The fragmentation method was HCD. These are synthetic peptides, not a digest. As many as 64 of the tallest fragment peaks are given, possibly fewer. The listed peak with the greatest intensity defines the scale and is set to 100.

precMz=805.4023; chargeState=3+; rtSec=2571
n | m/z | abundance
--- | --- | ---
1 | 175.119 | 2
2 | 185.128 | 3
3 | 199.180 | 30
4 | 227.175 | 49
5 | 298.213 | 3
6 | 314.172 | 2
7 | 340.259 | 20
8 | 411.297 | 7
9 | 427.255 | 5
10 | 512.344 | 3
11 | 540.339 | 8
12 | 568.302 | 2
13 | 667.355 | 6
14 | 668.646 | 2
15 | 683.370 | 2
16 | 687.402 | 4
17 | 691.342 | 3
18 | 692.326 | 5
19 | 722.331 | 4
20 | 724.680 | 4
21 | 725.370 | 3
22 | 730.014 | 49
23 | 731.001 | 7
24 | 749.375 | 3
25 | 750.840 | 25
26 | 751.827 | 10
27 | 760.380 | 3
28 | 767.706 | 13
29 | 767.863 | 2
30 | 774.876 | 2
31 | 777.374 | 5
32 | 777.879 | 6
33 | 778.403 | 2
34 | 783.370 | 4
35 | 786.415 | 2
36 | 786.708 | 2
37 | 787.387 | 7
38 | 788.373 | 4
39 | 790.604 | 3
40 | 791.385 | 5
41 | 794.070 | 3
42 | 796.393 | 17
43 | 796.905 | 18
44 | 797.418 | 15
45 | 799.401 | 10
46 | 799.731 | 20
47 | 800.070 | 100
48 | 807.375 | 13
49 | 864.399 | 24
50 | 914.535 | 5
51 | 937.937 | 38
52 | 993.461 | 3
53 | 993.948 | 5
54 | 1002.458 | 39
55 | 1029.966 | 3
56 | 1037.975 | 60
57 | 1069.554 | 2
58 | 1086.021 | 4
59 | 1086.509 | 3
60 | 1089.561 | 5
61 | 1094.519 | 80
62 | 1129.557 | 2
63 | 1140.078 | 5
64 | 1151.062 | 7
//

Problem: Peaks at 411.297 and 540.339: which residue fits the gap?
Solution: Difference 129.042, in line with glutamate (E) (residue mass 129.043).

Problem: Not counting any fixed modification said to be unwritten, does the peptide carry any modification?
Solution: Yes; carbamidomethylation on C10.

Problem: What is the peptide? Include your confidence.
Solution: ILLAEFNLGC(+57.02)DVQHTEHVYR - almost certain, 99%

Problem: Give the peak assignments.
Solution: {"175.119": "y1", "185.128": "int LA", "199.180": "a2", "227.175": "b2", "298.213": "int LLA", "314.172": "int LAE", "340.259": "b3", "411.297": "b4", "427.255": "int LLAE", "512.344": "a5", "540.339": "b5", "687.402": "b6", "722.331": "y11^2", "730.014": "y18^3", "750.840": "y12^2", "767.706": "y19^3", "796.905": "b14-H2O^2", "799.401": "parent-H2O^3", "799.731": "parent-NH3^3", "807.375": "y13^2", "864.399": "y14^2", "914.535": "b8", "937.937": "y15^2", "993.461": "y16-H2O^2", "993.948": "y16-NH3^2", "1002.458": "y16^2", "1037.975": "y17^2", "1094.519": "y18^2", "1151.062": "y19^2"}